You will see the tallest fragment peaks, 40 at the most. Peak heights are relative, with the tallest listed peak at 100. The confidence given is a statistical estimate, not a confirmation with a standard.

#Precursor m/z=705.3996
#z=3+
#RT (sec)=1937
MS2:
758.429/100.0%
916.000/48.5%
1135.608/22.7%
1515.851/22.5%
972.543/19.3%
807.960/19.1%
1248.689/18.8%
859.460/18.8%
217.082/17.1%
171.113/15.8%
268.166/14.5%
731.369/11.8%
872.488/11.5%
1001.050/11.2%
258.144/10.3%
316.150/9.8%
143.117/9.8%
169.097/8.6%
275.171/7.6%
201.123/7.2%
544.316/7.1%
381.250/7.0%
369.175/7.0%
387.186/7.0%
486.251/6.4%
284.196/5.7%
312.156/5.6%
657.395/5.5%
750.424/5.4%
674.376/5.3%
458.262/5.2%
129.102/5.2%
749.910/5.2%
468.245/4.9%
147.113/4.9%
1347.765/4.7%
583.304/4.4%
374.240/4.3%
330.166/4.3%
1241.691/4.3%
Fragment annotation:
ion	m/z
y1	147.113
y2	275.171
y3	374.240
y6	731.369
y7	859.460
y8	972.543
y9	1135.608
y10	1248.689
y11	1347.765
y11^2+	674.376
y13	1515.851
y13^2+	758.429
y14^2+	807.960
y15^2+	872.488
y16^2+	916.000
y18^2+	1001.050
b2	171.113
b3	284.196
y1-H2O	129.102
y2-NH3	258.144
y4-NH3	486.251
y13-NH3^2+	749.910
a2	143.117
int(PA)	169.097
int(IS)	201.123
int(SE)	217.082
int(VPA)	268.166
int(ISE-H2O)	312.156
int(SEV)	316.150
int(ISE)	330.166
int(PAVL)	381.250
int(GISE)	387.186
int(PAVLY)	544.316
int(PAVLYI)	657.395
Interpretation: LGISEVPAVLYIKNNEVQK
Assignment confidence: 0.99
Other contenders: n/a
Modifications: none; Chemical formula: C96H160N24O29; Precursor mass error: -0.6 ppm; Explained intensity: 94%; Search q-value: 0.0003; Protein: FAD-binding protein (CPZ25_013410, A0A4P9CC13); Location: 373-391; Organism: Eubacterium maltosivorans; Precursor neutral mass: 2113.177 Da; Residues the ladder does not order: P7-A8, N14-E16

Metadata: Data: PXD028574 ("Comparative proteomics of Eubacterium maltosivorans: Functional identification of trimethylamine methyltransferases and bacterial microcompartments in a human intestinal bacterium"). The biological material was derived from Eubacterium maltosivorans. Conditions of this sample: material: cells; medium: basal medium with 2.5 g/L peptone and 2.5 g/L yeast extract; treatment: carnitine; dose: 20 mM; time: late exponential phase. The sample was digested using trypsin. Instrument: Orbitrap Exploris 480 (fragmentation by HCD).